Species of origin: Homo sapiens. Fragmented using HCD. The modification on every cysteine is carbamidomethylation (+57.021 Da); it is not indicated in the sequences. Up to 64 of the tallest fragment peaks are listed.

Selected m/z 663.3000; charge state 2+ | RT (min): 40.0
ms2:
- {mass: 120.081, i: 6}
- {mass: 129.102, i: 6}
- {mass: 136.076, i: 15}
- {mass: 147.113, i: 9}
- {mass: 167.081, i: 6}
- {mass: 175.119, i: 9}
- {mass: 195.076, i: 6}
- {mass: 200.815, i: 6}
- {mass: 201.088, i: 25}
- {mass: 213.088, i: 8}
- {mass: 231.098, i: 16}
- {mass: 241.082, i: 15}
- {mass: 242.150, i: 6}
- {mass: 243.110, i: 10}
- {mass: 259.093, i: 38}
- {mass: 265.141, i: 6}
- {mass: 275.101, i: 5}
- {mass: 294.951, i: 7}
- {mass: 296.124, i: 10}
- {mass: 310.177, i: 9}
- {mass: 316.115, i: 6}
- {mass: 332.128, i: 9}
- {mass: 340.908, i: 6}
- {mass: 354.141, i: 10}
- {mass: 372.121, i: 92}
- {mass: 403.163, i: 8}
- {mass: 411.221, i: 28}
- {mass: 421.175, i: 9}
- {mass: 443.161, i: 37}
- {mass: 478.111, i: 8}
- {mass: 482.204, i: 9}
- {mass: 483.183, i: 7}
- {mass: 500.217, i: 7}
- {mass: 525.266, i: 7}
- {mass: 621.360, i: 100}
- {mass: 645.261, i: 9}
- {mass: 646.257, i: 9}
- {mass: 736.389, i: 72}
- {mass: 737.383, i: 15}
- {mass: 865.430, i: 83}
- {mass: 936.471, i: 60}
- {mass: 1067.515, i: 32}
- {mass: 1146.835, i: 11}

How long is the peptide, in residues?
Number of residues: 11.

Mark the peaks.
147.113,y(1) +K
310.177,y(2) +Y
411.221,y(3) +T
621.360,y(5) +PL
736.389,y(6) +D
865.430,y(7) +E
936.471,y(8) +A
1067.515,y(9) +M
259.093,b(2) +EE
129.102,y(1)-H2O
241.082,b(2)-H2O
372.121,b(3)-H2O
443.161,b(4)-H2O
231.098,a(2)
201.088,int(AE)
213.088,int(DP)
316.115,int(AED)
332.128,int(EMA)
136.076,immonium Y

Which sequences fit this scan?
EEMAEDPLTYK (99%)

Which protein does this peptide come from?
Rho-related BTB domain-containing protein 2 (RHOBTB2, Q9BYZ6), residues 398 to 408.

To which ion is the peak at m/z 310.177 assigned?
It is y(2) at m/z 310.177: the last 2 residues (YK), charge 1+.

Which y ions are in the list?
y1, y2, y3, y5, y6, y7, y8 and y9.